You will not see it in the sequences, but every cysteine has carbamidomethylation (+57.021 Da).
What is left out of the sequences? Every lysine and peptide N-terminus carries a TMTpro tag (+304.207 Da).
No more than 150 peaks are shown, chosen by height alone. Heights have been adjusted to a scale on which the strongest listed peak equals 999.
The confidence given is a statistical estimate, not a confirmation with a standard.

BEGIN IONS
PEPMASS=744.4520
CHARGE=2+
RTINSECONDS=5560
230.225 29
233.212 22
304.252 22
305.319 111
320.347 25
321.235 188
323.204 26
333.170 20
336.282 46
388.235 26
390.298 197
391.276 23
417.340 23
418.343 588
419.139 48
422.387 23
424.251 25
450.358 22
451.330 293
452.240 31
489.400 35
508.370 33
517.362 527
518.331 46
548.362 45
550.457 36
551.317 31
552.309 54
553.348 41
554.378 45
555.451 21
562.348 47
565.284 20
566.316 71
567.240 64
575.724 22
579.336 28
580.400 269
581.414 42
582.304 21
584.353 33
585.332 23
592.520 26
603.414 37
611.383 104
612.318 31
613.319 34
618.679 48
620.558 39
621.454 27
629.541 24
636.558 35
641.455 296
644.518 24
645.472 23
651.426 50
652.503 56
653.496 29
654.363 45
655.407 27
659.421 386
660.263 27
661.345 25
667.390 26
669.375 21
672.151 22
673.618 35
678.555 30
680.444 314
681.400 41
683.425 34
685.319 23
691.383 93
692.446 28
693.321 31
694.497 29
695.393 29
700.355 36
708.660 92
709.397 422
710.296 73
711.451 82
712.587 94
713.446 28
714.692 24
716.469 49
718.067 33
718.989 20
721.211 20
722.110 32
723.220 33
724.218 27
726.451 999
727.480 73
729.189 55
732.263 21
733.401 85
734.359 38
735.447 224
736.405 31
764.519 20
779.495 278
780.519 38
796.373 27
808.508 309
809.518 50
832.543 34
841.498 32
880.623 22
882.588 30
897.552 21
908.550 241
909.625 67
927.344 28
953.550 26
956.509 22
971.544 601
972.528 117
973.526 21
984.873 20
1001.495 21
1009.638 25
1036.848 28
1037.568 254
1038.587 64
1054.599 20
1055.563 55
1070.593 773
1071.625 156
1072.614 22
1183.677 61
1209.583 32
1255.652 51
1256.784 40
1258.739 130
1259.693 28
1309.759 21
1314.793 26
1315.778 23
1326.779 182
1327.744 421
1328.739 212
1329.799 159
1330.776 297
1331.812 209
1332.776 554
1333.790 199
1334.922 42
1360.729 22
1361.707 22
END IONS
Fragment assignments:
390.298,a1
451.330,y1
517.362,b2
562.348,y2-H2O
680.444,b3
691.383,y3-H2O
709.397,y3
735.447,prec-H2O++
779.495,b4
908.550,b5
953.550,y5-H2O
971.544,y5
1037.568,b6
1038.587,b6 isotope
1070.593,y6
Candidate peptides:
1. IVYVEEK | almost certain, 99%
PTMs: only the fixed ones
Precursor error: +0.1 ppm
Matched intensity: 31%
Cleavages seen: 6 of 6
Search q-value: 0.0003
From protein: Protein-glutamine gamma-glutamyltransferase K (TGM1, P22735)
Residues: 515-521
Measured neutral mass: 1486.889 Da
Order not fixed by the main ion series: none

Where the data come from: Species: Homo sapiens. Conditions of this sample: strain: HEK293; material: streptavidin pulldown of cell lysate; extract: biotinylated proteins (BASU proximity labelling, streptavidin enrichment); mixed conditions: ZIKV sfRNA-BoxB or control RNA motif, Zika virus or mock infection. Protease used: trypsin. The fragmentation method was CID, and the measurements were made on Q Exactive HF.